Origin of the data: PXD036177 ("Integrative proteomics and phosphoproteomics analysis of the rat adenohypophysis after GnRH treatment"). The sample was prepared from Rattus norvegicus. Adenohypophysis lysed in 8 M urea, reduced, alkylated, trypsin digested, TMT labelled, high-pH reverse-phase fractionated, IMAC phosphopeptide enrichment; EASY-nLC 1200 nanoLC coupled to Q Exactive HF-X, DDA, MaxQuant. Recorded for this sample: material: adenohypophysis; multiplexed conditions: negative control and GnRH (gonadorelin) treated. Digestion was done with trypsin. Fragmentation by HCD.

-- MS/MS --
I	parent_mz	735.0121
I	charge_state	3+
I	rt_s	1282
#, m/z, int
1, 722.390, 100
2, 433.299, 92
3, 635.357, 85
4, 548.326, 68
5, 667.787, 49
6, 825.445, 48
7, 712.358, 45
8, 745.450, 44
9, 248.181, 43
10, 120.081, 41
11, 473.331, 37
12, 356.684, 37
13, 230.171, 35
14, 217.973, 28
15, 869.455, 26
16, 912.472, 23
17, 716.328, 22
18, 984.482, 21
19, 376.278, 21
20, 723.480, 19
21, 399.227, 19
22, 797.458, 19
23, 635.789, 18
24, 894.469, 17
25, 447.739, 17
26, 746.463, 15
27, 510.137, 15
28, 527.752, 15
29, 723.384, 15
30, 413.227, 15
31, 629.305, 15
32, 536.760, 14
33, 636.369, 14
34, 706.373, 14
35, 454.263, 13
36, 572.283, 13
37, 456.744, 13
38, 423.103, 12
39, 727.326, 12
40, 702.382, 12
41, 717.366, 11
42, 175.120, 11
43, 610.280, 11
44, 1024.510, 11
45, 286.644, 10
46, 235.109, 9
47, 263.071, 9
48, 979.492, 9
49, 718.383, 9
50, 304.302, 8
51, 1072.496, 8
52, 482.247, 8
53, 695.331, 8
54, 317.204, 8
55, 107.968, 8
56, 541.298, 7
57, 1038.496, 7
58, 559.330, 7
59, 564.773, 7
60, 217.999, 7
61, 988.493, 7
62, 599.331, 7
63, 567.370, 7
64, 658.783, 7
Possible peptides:
- [TMT6plex]-SHSGNISC[Carbamidomethyl]M[Oxidation]DFSSN[Deamidated]GK[TMT6plex] - 99%
Mods: a TMT 6/10/11-plex tag on the N-terminus, carbamidomethylation on C8, oxidation on M9, deamidation on N14 and a TMT 6/10/11-plex tag on K16
Matched intensity: 64%
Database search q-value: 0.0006
Protein match: Transducin beta-like protein 2 (Tbl2, A6J0E6)
Protein positions: 84-99
Measured neutral mass: 2202.014 Da
Order taken from the database: G4-N5
What each peak is: 120.08 is imm. F, 230.17 is tag ion, 235.11 is int(FS), 263.07 is int(M[Oxidation]D), 317.20 is b1, 356.68 is b5++, 376.28 is y1, 413.23 is b6++, 423.10 is int(C[Carbamidomethyl]M[Oxidation]D), 433.30 is y2, 447.74 is b7-H2O++, 454.26 is b2, 456.74 is b7++, 510.14 is int(SC[Carbamidomethyl]M[Oxidation]D), 527.75 is b8-H2O++, 536.76 is b8++, 541.30 is b3, 548.33 is y3, 610.28 is b9++, 635.36 is y4, 658.78 is b10-H2O++, 667.79 is b10++, 695.33 is b5-NH3, 712.36 is b5, 722.39 is y5, 825.45 is b6, 869.46 is y6, 894.47 is b7-H2O, 912.47 is b7, 984.48 is y7, 1072.50 is b8